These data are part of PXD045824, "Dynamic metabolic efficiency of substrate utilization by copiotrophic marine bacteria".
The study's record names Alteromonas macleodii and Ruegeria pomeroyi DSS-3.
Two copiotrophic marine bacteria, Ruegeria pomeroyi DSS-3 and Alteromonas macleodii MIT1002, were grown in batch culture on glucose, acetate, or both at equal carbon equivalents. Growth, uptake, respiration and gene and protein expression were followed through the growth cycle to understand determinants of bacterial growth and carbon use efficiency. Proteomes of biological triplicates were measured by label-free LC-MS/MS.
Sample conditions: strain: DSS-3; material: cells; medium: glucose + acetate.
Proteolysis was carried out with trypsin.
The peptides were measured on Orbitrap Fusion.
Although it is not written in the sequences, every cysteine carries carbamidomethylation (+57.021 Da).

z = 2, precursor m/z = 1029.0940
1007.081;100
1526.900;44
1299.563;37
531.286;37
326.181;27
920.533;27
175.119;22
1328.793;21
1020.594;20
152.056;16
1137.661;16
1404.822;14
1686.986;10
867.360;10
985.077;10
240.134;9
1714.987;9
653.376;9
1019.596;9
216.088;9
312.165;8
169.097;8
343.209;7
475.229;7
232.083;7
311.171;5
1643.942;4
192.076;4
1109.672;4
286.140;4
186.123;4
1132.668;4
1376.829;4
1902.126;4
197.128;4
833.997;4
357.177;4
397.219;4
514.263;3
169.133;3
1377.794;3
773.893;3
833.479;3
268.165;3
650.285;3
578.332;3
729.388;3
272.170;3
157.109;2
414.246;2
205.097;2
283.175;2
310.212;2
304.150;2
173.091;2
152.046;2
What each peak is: 175.119 [y1], 343.209 [y3], 414.246 [y4], 653.376 [y7], 920.533 [y10], 1019.596 [y11], 1132.668 [y12], 1328.793 [y14], 1526.900 [y16], 304.150 [b3], 531.286 [b5], 729.388 [b7], 1137.661 [b11], 1404.822 [b14], 1643.942 [b17], 1714.987 [b18], 157.109 [y1-H2O], 326.181 [y3-NH3], 397.219 [y4-NH3], 286.140 [b3-H2O], 357.177 [b4-H2O], 514.263 [b5-NH3], 1109.672 [a11], 1376.829 [a14], 1686.986 [a18], 1020.594 [p-NH3^2], 169.097 [internal-AP], 169.133 [internal-PV-CO], 173.091 [internal-TA], 197.128 [internal-PV], 240.134 [internal-APA], 268.165 [internal-PVA], 310.212 [internal-PVI], 311.171 [internal-APAA]
Best hit: TTTARPTPVIVPVAPAAAPAR
Est. probability: 99%
Elemental formula: C92H157N27O26
Monoisotopic mass: 2056.1793 Da
Matched intensity: 59%
Bond coverage: 10 of 20
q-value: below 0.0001
Protein match: Sporulation related protein (SPO2925, Q5LPC3)
Location: 160-180
Taxon: Ruegeria pomeroyi
Neutral mass: 2056.173 Da
Stretches of unproven order: A4-R5, P6-T7, P8-V9, P12-A14, P15-A17, P19-A20